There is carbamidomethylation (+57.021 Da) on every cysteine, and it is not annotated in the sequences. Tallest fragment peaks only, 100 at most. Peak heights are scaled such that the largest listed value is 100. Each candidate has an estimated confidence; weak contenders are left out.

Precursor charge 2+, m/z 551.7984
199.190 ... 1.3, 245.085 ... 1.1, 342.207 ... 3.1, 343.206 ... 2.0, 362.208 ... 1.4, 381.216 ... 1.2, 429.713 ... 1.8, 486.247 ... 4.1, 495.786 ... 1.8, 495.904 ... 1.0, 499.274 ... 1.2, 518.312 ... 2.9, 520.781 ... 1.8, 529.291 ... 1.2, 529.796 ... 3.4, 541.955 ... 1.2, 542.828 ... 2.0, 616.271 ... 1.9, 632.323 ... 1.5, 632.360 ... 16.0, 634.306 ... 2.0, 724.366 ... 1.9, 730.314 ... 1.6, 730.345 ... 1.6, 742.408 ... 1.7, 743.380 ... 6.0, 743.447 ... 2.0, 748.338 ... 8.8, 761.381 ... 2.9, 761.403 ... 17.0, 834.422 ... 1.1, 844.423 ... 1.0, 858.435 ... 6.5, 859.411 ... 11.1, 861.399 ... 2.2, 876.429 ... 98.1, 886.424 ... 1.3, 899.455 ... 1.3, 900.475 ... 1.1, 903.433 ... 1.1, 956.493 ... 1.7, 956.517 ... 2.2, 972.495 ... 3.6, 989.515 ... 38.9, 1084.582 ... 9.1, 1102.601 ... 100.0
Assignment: LIDENRTGGK 99%
Modifications: none; Molecular formula: C45H79N15O17; Bond coverage: 7 of 9; Neutral mass: 1101.582 Da; Order taken from the database: T7-G9
Ion assignments:
342.207,b3
362.208,y4
429.713,y8-H2O^2+
518.312,y5
632.360,y6
724.366,b6-NH3
761.403,y7
859.411,y8-NH3
876.429,y8
956.493,b9
972.495,y9-NH3
989.515,y9
1102.601,precursor

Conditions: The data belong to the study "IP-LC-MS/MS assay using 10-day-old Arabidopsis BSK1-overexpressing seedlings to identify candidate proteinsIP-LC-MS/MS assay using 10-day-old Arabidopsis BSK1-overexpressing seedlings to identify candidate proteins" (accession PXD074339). The sample was taken from Arabidopsis thaliana. Sample details: material: seedlings; time: 10 days; extract: anti-GFP immunoprecipitation. Proteins were cut into peptides with trypsin. Fragmentation by CID; spectra measured on timsTOF Pro.